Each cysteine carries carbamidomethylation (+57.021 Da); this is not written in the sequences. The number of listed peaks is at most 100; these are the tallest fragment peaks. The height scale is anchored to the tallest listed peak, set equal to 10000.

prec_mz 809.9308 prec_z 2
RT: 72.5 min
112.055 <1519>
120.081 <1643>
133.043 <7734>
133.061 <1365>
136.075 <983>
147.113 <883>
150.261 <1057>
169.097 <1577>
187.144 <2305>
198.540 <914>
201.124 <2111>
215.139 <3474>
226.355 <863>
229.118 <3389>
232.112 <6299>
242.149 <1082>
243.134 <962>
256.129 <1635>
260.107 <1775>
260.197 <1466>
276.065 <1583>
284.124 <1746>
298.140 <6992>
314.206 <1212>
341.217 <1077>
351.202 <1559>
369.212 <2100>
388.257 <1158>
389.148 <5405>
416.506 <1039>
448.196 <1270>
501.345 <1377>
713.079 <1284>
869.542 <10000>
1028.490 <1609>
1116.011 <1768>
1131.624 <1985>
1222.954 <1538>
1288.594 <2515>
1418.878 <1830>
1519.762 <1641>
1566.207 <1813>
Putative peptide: IDCVFDPASILQLK, very high, 99%
Monoisotopic mass: 1617.8436 Da | Intensity explained: 46% | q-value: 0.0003 | Source protein: GTPase HflX (hflX, S5ZT71) | Order not shown by the fragments: I1-D2, F5-D6, P7-I10
Assigned peaks: 120.081 F immonium, 133.043 C(cam) immonium, 147.113 y1, 201.124 a2, 229.118 b2, 256.129 int PAS, 260.197 y2, 284.124 int DPA, 314.206 int SIL, 369.212 int PASI, 388.257 y3, 389.148 b3, 501.345 y4, 869.542 y8, 1131.624 y10

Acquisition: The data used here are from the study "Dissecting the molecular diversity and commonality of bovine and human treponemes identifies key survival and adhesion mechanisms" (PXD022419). The sample: organism: Treponema pedis; material: cell pellet. The protease here was trypsin. Note that the instrument was Q Exactive.